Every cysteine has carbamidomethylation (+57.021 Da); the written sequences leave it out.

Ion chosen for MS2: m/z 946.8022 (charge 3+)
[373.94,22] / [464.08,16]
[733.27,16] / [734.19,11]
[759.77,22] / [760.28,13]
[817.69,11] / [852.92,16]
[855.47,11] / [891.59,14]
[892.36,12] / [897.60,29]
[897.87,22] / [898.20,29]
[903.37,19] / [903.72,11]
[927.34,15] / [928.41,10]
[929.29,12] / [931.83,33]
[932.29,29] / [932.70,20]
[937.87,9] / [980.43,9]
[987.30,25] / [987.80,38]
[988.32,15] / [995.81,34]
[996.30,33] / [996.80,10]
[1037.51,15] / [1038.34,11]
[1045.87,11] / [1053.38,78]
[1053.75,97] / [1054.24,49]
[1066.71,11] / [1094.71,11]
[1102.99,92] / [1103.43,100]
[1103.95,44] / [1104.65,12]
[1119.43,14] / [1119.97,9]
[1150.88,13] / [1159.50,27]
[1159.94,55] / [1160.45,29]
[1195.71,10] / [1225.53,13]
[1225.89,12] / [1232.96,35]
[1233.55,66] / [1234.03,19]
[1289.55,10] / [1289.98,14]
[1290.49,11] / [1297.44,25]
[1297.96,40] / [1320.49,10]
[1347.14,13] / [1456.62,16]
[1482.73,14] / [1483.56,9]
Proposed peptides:
* FPEFLVDQGTADSFLSDGLRPEELR | 0.90
Formula: C127H192N32O42
Theoretical neutral mass: 2837.3872 Da
Precursor mass error: -0.9 ppm
Explained intensity: 33%
Bonds covered: 11 of 24
From protein: S-formylglutathione hydrolase (fghA, A0A6N9Z8J7)
Observed mass: 2837.385 Da
Residues whose order the peaks leave open: F1-P2, S13-R25
Annotation:
* 733.27 = b6
* 759.77 = y13 2+
* 817.69 = y14 2+
* 852.92 = y15 2+
* 903.37 = y16 2+
* 931.83 = y17 2+
* 995.81 = y18 2+
* 1053.75 = y19 2+
* 1103.43 = y20 2+
* 1159.94 = y21 2+
* 1233.55 = y22 2+
* 1297.96 = y23 2+
* 1320.49 = b12

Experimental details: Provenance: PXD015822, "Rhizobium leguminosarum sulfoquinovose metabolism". This sample is of Rhizobium cf. leguminosarum origin. Sample conditions: material: whole cell lysate; treatment: sulfoquinovose. Protein cleavage by trypsin. Fragmentation was carried out by CID, with LTQ Orbitrap Elite as the instrument. Fragments were measured at unit resolution, so match them within 0.5 m/z.